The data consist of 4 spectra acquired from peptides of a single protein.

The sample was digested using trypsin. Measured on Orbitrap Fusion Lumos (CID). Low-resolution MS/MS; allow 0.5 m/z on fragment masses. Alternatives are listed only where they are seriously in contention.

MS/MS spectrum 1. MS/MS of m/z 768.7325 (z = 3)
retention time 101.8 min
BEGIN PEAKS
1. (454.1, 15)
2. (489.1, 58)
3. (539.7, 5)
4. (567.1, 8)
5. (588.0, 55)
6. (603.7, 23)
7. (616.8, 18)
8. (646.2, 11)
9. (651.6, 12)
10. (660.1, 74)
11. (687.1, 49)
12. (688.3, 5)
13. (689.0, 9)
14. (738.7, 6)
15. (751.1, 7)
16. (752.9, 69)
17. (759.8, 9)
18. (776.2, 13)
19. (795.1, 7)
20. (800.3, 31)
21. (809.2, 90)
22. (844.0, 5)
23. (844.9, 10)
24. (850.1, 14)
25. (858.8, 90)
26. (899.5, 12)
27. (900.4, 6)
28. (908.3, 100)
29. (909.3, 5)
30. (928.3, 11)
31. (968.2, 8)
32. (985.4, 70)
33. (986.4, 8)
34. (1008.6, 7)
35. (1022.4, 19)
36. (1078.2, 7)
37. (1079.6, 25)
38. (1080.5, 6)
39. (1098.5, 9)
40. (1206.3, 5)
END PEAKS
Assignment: AVMHSNIPLDQLGQIVVC(nem)NK
Posterior probability: 99%
Ion assignments: 489.1: y3, 588.0: y4, 687.1: y5, 800.3: y6, 928.3: y7, 985.4: y8, 1098.5: y9, 776.2: y13^2, 539.7: b10^2, 1206.3: b11, 603.7: b11^2, 660.1: b12^2, 689.0: b13^2, 752.9: b14^2, 809.2: b15^2, 858.8: b16^2, 908.3: b17^2, 1022.4: b18^2, 1079.6: b19^2, 968.2: y8-NH3, 899.5: b17-H2O^2, 651.6: b12-H2O^2 or b12-NH3^2, 850.1: b8 or b16-H2O^2, 986.4: y8 13C

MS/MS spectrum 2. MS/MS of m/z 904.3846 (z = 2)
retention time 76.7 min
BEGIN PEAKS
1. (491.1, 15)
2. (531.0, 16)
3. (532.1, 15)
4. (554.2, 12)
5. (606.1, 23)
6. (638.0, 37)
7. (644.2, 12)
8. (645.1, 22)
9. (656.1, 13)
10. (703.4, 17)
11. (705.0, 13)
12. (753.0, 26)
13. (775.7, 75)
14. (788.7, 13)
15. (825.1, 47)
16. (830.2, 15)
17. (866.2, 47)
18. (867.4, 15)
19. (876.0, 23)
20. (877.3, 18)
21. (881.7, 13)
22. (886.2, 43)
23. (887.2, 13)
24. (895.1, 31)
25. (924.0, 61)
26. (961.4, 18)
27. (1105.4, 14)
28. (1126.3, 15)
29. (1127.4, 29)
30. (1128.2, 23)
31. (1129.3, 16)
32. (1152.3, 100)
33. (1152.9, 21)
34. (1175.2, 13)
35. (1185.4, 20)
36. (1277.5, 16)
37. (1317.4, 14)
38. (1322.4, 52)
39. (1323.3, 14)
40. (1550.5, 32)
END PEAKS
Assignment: GTVC(nem)GLC(nem)GNFDDQTK
Posterior probability: 99%
Ion assignments: 491.1: y4, 606.1: y5, 753.0: y6, 924.0: y8, 1152.3: y9, 1322.4: y11, 1550.5: y12, 775.7: y12^2, 825.1: y13^2, 876.0: y14^2, 656.1: b6, 1317.4: b11, 638.0: b6-H2O, 866.2: b7-H2O, 1185.4: b10-NH3, 895.1: prec-H2O^2, 1323.3: y11 13C

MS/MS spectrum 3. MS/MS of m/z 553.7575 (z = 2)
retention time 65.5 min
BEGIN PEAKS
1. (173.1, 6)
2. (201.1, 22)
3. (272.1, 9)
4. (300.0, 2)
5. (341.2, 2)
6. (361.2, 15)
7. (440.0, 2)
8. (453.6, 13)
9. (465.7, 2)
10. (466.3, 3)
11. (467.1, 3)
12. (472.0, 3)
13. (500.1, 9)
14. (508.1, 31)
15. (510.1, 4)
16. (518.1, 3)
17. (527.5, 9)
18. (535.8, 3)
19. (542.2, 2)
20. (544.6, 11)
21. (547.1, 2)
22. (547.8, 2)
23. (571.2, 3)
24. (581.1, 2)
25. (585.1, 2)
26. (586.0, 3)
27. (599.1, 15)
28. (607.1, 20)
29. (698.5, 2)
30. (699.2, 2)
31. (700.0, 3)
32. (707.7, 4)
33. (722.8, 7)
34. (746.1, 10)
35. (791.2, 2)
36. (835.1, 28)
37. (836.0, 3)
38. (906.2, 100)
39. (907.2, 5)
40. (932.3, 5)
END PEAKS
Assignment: AEAC(nem)VFWR
Posterior probability: 99%
Ion assignments: 361.2: y2, 508.1: y3, 607.1: y4, 835.1: y5, 906.2: y6, 453.6: y6^2, 518.1: y7^2, 201.1: b2, 272.1: b3, 500.1: b4, 599.1: b5, 746.1: b6, 932.3: b7, 581.1: b5-H2O, 173.1: a2, 472.0: a4, 571.2: a5, 544.6: prec-H2O^2, 836.0: y5 13C, 907.2: y6 13C

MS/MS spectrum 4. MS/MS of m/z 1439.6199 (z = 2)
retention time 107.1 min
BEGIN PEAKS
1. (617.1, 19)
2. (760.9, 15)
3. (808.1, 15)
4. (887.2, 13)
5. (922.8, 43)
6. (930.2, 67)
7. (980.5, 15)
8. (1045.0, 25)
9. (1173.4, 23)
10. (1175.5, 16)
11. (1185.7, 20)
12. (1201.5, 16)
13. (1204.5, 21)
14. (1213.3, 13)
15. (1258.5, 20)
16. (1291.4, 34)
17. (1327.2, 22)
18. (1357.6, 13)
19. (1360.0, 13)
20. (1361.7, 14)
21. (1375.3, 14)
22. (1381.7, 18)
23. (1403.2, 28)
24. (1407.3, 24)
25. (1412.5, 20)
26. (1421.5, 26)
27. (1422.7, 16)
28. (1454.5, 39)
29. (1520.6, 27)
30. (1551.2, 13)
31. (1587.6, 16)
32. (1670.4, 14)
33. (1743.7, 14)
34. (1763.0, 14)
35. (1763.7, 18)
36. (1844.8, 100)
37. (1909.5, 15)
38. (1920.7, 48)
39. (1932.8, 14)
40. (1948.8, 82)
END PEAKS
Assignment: C(nem)GC(nem)YIEDTRYPPGGSVPTDEIC(nem)K
Posterior probability: 99%
Ion assignments: 617.1: y4, 930.2: y7, 1173.4: y10, 1587.6: y14, 1743.7: y15, 1844.8: y16, 922.8: y16^2, 980.5: y17^2, 1045.0: y18^2, 1291.4: b9, 1454.5: b10, 1948.8: b16, 1920.7: a16

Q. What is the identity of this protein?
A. Mucin-2 (Muc2, Q80Z19).